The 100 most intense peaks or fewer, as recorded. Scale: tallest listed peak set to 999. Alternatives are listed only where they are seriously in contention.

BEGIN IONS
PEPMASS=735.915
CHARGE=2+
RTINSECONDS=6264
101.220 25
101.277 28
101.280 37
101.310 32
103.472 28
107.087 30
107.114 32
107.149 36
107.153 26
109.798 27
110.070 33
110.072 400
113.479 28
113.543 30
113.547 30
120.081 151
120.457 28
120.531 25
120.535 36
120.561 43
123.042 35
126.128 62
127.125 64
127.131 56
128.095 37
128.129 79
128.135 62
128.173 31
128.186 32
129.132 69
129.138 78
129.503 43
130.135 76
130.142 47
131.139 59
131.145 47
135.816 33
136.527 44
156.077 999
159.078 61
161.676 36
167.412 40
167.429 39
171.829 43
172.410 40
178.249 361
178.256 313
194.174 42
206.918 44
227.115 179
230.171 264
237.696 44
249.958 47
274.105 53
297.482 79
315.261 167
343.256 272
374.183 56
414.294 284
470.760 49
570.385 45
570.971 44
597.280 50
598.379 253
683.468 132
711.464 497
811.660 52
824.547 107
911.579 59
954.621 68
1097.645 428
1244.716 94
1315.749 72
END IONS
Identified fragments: 156.077 = y1, 711.464 = b5, 1097.645 = b9, 110.072 = Imm-H, 414.294 = b2, 343.256 = b1, 230.171 = intact tag, 598.379 = b4, 227.115 = y2, 315.261 = a1, 120.081 = Imm-F, 683.468 = a5, 824.547 = b6, 1244.716 = b10, 128.129 = reporter, 129.138 = reporter, 130.135 = reporter, 1315.749 = b11, 129.132 = reporter, 127.125 = reporter, 128.135 = reporter, 126.128 = reporter, 159.078 = internal-SA, 911.579 = b7, 131.139 = reporter, 374.183 = y3, 127.131 = reporter, 274.105 = internal-SAD, 130.142 = reporter, 131.145 = reporter, 570.385 = a4
Match: [+229.1629]-IAPSILSADFAH
P(correct): 0.99
Mods: a TMT 6/10/11-plex tag on the N-terminus | Chemical formula: C65[13C]4H108N15[15N]O19 | Calculated mass: 1469.8081 Da | Intensity explained: 71% | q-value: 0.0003 | From protein: Ribulose-phosphate 3-epimerase (rpe, B8FS70) | Residues: 4-15 | Measured neutral mass: 1469.815 Da | Termini: one end was not made by the enzyme | Stretches of unproven order: P3-S4, A8-D9

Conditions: Organism: Desulfitobacterium hafniense DCB-2. Sample conditions: strain: DCB-2; material: cells; extract: OFF-Gel peptide fraction; fraction: 04. Enzyme used for proteolysis: trypsin. Note that the data were acquired on Orbitrap Fusion Lumos with HCD fragmentation.